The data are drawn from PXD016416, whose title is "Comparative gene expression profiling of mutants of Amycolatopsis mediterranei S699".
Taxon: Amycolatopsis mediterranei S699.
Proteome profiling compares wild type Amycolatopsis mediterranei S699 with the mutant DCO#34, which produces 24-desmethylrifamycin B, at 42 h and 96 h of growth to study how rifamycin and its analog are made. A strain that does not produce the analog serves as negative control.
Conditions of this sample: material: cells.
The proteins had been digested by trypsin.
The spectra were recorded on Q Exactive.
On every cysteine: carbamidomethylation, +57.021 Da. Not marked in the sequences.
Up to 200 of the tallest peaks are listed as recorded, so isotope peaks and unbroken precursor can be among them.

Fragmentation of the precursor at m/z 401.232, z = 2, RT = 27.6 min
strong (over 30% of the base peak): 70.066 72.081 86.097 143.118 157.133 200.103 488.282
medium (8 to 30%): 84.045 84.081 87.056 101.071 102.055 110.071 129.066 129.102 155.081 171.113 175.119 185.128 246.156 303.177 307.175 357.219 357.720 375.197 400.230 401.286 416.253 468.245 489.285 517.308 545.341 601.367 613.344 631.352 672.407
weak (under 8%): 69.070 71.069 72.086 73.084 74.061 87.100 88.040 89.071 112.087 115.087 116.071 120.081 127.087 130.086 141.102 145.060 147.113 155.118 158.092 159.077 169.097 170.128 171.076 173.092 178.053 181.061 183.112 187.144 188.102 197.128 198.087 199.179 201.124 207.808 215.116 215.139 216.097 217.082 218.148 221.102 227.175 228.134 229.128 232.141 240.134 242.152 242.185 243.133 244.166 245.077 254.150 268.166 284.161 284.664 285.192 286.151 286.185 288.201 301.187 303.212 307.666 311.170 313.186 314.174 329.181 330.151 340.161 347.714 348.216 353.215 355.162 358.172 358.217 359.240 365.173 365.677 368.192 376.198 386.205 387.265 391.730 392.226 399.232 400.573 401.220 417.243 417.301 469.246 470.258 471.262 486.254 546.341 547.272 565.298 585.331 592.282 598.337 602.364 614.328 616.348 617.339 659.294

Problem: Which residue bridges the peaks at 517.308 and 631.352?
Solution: The gap is 114.044, which matches asparagine (N), residue mass 114.043.

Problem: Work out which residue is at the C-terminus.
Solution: R = arginine.

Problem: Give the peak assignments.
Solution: {"175.119": "y1 +R", "232.141": "y2 +G", "303.177": "y3 +A", "517.308": "y5 +TI", "631.352": "y6 +N", "171.113": "b2 +GL", "386.205": "b4 +NT", "158.092": "y1-NH3", "215.116": "y2-NH3", "286.151": "y3-NH3", "399.232": "y4-NH3", "613.344": "y6-H2O", "614.328": "y6-NH3", "307.175": "y6-H2O^2", "307.666": "y6-NH3^2", "368.192": "b4-H2O", "143.118": "a2", "392.226": "parent-H2O^2", "242.152": "int. IAG", "311.170": "int. LNT-H2O", "329.181": "int. LNT", "74.061": "T immonium", "86.097": "L/I immonium", "87.056": "N immonium", "112.087": "R-NH3 immonium", "87.100": "L/I immonium 13C"}

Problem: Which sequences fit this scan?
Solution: GLNTIAGR
Estimated probability: 98%
Close rivals: none
Probable co-eluting peptide: GAAIIEAR (2+, m/z 400.73): b2 129.066, b3 200.103, y2 246.156, b4 313.186, y3 375.197, y4 488.282, y5 601.367, y6 672.407